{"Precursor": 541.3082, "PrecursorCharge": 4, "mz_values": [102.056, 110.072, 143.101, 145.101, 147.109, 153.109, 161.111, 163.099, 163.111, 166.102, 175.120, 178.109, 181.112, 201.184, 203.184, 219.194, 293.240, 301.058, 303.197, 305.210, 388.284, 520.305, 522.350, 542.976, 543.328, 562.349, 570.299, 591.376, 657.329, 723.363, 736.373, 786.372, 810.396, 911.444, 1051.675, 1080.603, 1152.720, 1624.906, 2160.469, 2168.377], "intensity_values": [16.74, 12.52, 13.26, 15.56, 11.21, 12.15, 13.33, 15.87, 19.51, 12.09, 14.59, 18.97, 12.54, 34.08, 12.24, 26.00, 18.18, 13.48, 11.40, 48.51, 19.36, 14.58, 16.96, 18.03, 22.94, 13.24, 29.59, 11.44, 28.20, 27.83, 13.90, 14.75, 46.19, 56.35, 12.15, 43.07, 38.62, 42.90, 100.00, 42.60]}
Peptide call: TGK(+304.21)EK(+304.21)VTSGSTTTTR [0.90]
Modifications: an iTRAQ 8-plex tag on K3 and an iTRAQ 8-plex tag on K5; Elemental formula: C76[13C]14H160N26[15N]2O32; Calculated monoisotopic mass: 2161.2164 Da; Mass error: -5.9 ppm; Cleavages seen: 6 of 14; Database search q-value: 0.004; Species: Homo sapiens; Neutral mass: 2161.204 Da; Order not shown by the fragments: T1-K3, E4-K5, G9-T14
Fragment matches: 102.056 is imm. E | 175.120 is y1 | 305.210 is whole tag | 591.376 is b3 | 723.363 is y7 | 810.396 is y8 | 911.444 is y9 | 1051.675 is int. GK(+304.21)EK(+304.21) | 1152.720 is b5

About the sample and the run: This one is from Homo sapiens. Sample details: material: wound scraping; clinical group: neuropathic diabetic foot ulcer. The protein sample was treated with trypsin for digestion. The measurements were made on Q Exactive. Fragment m/z values are singly charged equivalents where a charge could be assigned, and as recorded otherwise.